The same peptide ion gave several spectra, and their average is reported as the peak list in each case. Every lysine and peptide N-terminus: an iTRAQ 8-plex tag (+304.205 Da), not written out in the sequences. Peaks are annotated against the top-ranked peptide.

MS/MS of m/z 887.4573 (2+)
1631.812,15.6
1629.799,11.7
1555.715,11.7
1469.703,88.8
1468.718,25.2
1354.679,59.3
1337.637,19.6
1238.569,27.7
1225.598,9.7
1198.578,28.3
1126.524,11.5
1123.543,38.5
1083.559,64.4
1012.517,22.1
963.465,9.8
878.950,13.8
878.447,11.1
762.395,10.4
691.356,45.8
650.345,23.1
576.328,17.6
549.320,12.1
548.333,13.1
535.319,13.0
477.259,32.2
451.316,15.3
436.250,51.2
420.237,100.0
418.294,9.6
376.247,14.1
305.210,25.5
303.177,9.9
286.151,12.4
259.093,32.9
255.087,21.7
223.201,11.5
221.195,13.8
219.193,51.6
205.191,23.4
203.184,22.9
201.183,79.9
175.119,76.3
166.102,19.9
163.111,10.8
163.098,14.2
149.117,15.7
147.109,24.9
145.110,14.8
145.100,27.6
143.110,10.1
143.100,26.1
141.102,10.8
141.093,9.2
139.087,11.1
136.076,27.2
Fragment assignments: 136.076 = imm(Y), 175.119 = y1, 286.151 = y2-NH3, 303.177 = y2, 305.210 = cleaved tag, 420.237 = b1, 477.259 = b2, 548.333 = a3, 549.320 = y4, 576.328 = b3, 691.356 = b4, 762.395 = b5, 878.447 = p-H2O++, 878.950 = p-NH3++, 963.465 = b8, 1012.517 = y9, 1083.559 = y10, 1126.524 = b9, 1198.578 = y11, 1225.598 = b10, 1337.637 = y13-NH3, 1354.679 = y13
Proposed sequence: DGVDAGGSYVFVQR
Posterior probability: 99%
Formula: C71[13C]7H120N21[15N]O25
Calculated monoisotopic mass: 1772.9000 Da
Taxon: Escherichia coli
Stretches of unproven order: G6-S8, F11-V12

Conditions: Organism(s): Escherichia coli. Precursors were fragmented using HCD.